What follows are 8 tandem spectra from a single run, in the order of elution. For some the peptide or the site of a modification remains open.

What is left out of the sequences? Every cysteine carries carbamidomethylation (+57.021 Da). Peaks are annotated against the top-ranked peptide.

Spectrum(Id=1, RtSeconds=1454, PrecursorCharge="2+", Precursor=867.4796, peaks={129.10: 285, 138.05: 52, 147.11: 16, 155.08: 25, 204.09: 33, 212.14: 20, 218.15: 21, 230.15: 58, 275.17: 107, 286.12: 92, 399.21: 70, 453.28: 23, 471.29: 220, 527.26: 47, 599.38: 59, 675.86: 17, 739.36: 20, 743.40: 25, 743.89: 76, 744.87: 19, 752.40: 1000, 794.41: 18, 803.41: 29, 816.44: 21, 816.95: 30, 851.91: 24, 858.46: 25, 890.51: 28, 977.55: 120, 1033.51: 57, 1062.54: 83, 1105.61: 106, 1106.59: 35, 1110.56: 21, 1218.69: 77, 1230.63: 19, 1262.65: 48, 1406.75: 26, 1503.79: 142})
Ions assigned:
- y1+ +K, 147.11
- y2+ +A, 218.15
- y3+ +G, 275.17
- y5+ +PV, 471.29
- y6+ +K, 599.38
- y8+ +YQ, 890.51
- y9+ +S, 977.55
- y10+ +Q, 1105.61
- y11+ +L, 1218.69
- y13+ +GM, 1406.75
- y14+ +P, 1503.79
- y14++, 752.40
- y15++ +K, 816.44
- b2+ +TK, 230.15
- b11+, 1262.65
- y1-H2O+, 129.10
- y14-H2O++, 743.40
- y14-NH3++, 743.89
- b2-H2O+, 212.14
- parent-NH3++, 858.46
- internal-PG, 155.08
- internal-PGM, 286.12
- internal-PGML, 399.21
- internal-QKPV, 453.28
- y15++ M+1, 816.95
First choice: TKPGMLQSYQKPVGAK as its M+1 isotope
Posterior probability: 99%
Mods: none | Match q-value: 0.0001

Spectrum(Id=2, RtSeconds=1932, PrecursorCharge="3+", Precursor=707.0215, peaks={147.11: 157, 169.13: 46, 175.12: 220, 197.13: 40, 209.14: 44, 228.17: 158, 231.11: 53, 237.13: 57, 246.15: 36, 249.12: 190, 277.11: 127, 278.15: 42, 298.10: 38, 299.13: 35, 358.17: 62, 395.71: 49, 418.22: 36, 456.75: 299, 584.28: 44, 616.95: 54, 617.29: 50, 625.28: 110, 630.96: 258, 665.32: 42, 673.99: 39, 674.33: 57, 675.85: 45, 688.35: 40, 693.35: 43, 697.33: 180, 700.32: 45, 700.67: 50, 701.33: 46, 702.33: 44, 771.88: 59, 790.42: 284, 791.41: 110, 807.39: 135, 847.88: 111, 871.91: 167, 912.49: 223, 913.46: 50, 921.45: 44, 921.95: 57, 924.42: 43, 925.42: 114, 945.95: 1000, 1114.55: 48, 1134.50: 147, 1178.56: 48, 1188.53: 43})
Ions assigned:
- y1+ +K, 147.11
- y8+, 912.49
- y8++, 456.75
- y13++, 771.88
- y14++ +A, 807.39
- y15++ +E, 871.91
- y16++ +V, 921.45
- b2+ +EF, 277.11
- b3-H2O+, 358.17
- b10-H2O+, 1188.53
- a2+, 249.12
- parent-H2O+++, 700.67
- y16++ M+1, 921.95
First choice: EFVEACLNKDPENRPTAK as its M+1 isotope
Posterior probability: 90%
Mods: only the fixed ones | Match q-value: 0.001

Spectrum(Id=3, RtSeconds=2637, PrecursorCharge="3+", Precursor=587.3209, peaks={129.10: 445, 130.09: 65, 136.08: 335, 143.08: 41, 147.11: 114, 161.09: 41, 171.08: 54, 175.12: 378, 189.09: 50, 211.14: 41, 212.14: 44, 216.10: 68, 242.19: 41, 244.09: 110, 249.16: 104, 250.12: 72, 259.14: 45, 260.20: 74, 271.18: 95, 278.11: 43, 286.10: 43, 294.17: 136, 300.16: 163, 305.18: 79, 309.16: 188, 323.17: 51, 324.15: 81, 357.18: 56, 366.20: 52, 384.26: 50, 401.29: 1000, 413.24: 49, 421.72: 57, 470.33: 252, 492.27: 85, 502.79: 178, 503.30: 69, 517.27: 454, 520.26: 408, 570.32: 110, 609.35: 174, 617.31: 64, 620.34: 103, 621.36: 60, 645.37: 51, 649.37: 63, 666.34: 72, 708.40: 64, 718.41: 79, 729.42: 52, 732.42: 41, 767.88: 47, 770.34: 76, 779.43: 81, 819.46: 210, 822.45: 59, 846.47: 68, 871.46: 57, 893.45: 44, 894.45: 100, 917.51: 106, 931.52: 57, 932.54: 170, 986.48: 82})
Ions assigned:
- y1+ +R, 175.12
- y5+, 517.27
- y5++, 259.14
- y6+ +K, 645.37
- y13++, 729.42
First choice: DSVEKLSIEIKPSTGR as its M+1 isotope
Posterior probability: 30%
Alternative assignments: SQPPANKTRLM[Oxidation]QMLK as its M+1 isotope (5%)

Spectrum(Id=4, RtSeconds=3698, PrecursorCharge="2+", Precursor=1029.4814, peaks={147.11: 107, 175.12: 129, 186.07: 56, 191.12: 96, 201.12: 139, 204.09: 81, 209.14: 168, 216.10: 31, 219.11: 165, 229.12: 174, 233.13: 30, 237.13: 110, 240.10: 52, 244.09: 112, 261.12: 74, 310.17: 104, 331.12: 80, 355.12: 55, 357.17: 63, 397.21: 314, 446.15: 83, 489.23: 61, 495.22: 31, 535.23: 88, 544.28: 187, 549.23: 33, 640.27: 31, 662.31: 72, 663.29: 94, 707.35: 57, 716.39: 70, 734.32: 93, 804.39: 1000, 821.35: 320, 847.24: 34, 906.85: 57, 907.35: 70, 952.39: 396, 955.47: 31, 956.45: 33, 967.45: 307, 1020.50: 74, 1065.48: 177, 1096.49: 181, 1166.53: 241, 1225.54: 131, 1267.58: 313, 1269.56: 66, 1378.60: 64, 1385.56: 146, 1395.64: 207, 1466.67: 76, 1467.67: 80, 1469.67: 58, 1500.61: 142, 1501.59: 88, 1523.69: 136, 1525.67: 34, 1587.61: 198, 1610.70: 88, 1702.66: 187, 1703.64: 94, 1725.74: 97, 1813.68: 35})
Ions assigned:
- y1+ +R, 175.12
- y4+ +CAE, 535.23
- y5+ +Q, 663.29
- y6+ +A, 734.32
- y7+ +S, 821.35
- y8+ +M, 952.39
- y9+ +I, 1065.48
- y10+ +T, 1166.53
- y11+ +T, 1267.58
- y12+ +Q, 1395.64
- y13+ +A, 1466.67
- y14+ +G, 1523.69
- y15+ +S, 1610.70
- y16+ +D, 1725.74
- b2+ +AF, 219.11
- b7+, 662.31
- y12-NH3+, 1378.60
- a2+, 191.12
- internal-SGA, 216.10
- internal-DSGA, 331.12
- y13+ M+1, 1467.67
First choice: AFIDSGAQTTIMSAQCAER as its M+1 isotope
Posterior probability: 99%
Mods: only the fixed ones | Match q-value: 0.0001

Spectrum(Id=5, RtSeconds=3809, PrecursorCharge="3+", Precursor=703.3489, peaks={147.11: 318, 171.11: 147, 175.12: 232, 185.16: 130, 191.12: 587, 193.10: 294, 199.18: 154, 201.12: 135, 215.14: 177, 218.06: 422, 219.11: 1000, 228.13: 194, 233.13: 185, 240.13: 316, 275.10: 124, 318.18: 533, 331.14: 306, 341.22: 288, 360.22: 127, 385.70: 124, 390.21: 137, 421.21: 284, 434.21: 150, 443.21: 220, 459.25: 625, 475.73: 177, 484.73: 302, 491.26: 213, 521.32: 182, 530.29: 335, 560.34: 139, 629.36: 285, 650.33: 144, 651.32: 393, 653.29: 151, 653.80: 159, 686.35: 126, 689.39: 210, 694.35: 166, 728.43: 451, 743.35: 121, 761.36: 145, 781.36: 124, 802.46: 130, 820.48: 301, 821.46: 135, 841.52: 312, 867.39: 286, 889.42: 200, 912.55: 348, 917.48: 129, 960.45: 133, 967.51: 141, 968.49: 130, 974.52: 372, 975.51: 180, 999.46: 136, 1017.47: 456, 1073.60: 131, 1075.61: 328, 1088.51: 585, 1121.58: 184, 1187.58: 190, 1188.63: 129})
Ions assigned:
- y1+ +K, 147.11
- y3+ +NV, 360.22
- y5+ +SI, 560.34
- y6+ +E, 689.39
- y7+ +I, 802.46
- y8+ +D, 917.48
- y8++, 459.25
- y9+ +G, 974.52
- y10+ +F, 1121.58
- b5+, 651.32
- b7++ +FS, 443.21
- b11++, 653.29
- b3-H2O++, 191.12
- b6-NH3+, 781.36
- b7-H2O+, 867.39
- b7-H2O++, 434.21
- b8-H2O++, 484.73
- a2+, 215.14
First choice: ELRDHFSTFGDIESINVK as its M+1 isotope
Posterior probability: 90%
Mods: none | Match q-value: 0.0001

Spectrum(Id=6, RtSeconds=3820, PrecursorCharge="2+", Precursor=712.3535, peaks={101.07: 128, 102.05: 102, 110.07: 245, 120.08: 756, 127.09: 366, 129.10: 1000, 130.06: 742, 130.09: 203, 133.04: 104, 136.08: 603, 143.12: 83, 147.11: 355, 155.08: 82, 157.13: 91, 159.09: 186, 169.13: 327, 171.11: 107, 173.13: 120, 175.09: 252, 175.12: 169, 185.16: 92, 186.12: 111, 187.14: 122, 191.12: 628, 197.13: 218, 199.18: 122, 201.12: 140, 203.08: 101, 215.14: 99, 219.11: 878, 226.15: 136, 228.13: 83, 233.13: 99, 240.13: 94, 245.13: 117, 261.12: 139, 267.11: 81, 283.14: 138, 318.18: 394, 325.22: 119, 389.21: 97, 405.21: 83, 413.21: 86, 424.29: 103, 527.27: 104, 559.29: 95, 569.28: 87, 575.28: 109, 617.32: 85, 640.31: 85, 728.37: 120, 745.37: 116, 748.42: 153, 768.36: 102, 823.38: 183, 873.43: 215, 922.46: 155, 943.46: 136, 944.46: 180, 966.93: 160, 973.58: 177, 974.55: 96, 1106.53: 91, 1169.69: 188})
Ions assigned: none made
First choice: not identified

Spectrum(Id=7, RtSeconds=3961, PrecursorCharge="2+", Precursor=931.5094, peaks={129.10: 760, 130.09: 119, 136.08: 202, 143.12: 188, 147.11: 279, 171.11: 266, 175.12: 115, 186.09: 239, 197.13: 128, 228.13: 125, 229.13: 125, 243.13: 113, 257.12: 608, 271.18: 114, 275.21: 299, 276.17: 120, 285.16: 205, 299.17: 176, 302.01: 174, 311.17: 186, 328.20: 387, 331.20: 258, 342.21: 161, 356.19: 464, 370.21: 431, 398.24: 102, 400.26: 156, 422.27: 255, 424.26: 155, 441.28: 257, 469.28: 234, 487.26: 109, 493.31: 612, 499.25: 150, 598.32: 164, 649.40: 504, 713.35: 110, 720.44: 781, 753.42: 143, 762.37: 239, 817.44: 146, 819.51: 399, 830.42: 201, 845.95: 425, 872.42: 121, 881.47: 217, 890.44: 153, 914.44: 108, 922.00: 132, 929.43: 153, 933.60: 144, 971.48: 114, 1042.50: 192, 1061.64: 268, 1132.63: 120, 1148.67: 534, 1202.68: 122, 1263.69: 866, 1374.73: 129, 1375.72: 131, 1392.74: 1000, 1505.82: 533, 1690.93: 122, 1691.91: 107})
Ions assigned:
- y1+ +K, 147.11
- y2+ +K, 275.21
- y3+ +F, 422.27
- y4+ +A, 493.31
- y6+ +GV, 649.40
- y7+ +A, 720.44
- y8+ +V, 819.51
- y10+ +EL, 1061.64
- y11+ +S, 1148.67
- y12+ +D, 1263.69
- y13+ +E, 1392.74
- y14+ +L, 1505.82
- y14++, 753.42
- y16++ +GA, 817.44
- y17++ +G, 845.95
- y18++ +A, 881.47
- b2+ +VA, 171.11
- b3+ +G, 228.13
- b4+ +G, 285.16
- b5+ +A, 356.19
- b6+ +L, 469.28
- b7+ +E, 598.32
- b11+, 1042.50
- y1-H2O+, 129.10
- y1-NH3+, 130.09
- y13-H2O+, 1374.73
- y13-NH3+, 1375.72
- a2+, 143.12
- a5+, 328.20
- a6+, 441.28
- parent-H2O++, 922.00
- internal-AGG, 186.09
- internal-LE, 243.13
- internal-AGGA, 257.12
- internal-FK, 276.17
- internal-GGAL, 299.17
First choice: VAGGALEDSELVAGVAFKK as its M+1 isotope
Posterior probability: 99%
Mods: none | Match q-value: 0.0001

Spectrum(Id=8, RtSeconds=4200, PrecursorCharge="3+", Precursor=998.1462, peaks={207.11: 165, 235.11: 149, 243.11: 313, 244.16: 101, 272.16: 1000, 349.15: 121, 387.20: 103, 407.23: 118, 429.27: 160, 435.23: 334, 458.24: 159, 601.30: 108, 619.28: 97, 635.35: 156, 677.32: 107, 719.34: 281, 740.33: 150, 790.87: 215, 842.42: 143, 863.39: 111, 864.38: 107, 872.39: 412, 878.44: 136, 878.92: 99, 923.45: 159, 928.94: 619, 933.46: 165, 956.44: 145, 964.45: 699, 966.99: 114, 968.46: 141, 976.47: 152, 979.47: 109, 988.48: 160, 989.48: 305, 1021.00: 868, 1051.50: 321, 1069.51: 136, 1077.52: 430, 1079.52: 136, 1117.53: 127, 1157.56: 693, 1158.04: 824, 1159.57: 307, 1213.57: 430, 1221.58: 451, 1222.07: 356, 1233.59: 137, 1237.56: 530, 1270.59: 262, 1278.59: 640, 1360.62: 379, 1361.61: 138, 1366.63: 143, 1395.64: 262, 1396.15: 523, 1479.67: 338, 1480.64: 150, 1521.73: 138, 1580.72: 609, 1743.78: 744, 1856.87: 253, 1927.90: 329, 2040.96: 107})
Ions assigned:
- y3+ +CKK, 435.23
- y5+ +SL, 635.35
- y7+ +CQ, 923.45
- y8+ +Q, 1051.50
- y10+ +GE, 1237.56
- y10++, 619.28
- y12+ +NQ, 1479.67
- y12++, 740.33
- y13+ +T, 1580.72
- y13++, 790.87
- y14+ +Y, 1743.78
- y14++, 872.39
- y15+ +L, 1856.87
- y15++, 928.94
- y16+ +A, 1927.90
- y16++, 964.45
- y17+ +L, 2040.96
- y17++, 1021.00
- y18++ +L, 1077.52
- y19++ +C, 1157.56
- y20++ +Q, 1221.58
- y21++ +N, 1278.59
- y23++ +AY, 1395.64
- y24+++ +I, 968.46
- b3+ +SIA, 272.16
- b6+ +YNQ, 677.32
- y14-H2O++, 863.39
- b10-NH3+, 1117.53
- a3+, 244.16
- internal-AY-CO, 207.11
- internal-AY, 235.11
- internal-NQ, 243.11
- internal-AYN, 349.15
- internal-CLL, 387.20
- y23++ M+1, 1396.15
First choice: SIAYNQCLLALYTNQGEQCQSLCKK as its M+2 isotope
Posterior probability: 95%
Mods: only the fixed ones | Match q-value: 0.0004

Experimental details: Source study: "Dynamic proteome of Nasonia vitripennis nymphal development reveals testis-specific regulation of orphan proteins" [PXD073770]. Sampled organism(s): Nasonia vitripennis. Enzyme used for proteolysis: trypsin. Data acquired on Q Exactive HF.